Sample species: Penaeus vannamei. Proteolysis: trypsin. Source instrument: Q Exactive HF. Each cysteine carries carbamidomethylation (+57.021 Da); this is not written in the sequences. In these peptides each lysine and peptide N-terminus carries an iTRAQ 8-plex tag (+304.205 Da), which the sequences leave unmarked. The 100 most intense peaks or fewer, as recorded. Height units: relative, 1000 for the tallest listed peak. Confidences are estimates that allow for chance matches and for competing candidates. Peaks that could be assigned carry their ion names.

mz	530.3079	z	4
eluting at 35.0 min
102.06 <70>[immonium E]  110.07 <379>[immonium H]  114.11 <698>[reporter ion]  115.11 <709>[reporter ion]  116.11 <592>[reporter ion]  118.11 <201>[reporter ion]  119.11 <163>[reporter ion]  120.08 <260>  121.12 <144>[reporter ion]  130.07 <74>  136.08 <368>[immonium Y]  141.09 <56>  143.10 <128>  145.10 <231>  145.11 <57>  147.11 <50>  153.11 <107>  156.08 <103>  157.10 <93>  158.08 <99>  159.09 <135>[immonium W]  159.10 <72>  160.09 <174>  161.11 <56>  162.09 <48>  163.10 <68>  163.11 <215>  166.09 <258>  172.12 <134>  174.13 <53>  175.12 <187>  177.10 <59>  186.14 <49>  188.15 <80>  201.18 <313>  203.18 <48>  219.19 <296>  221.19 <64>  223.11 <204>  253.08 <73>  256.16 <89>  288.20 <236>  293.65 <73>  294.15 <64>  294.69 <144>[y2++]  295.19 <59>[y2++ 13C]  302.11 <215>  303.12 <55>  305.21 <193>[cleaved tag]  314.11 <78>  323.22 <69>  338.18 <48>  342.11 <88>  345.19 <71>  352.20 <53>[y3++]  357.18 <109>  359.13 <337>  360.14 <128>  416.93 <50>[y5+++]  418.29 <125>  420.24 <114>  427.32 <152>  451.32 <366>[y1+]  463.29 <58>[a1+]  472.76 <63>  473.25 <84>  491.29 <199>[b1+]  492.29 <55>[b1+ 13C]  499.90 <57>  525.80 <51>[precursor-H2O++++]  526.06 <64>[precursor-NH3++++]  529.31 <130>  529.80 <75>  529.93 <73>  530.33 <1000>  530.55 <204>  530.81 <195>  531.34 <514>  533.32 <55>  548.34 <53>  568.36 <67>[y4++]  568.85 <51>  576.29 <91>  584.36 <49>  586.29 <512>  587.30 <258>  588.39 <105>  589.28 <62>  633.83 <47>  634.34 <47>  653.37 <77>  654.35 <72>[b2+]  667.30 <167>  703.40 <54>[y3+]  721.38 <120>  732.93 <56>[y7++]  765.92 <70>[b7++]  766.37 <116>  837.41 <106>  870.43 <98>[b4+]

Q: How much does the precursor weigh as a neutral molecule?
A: 2117.202 Da [(m/z − 1.00728) × 4].

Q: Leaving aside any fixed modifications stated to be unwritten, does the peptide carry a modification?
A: No.

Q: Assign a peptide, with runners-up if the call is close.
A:
1. WYSEIKDHK, high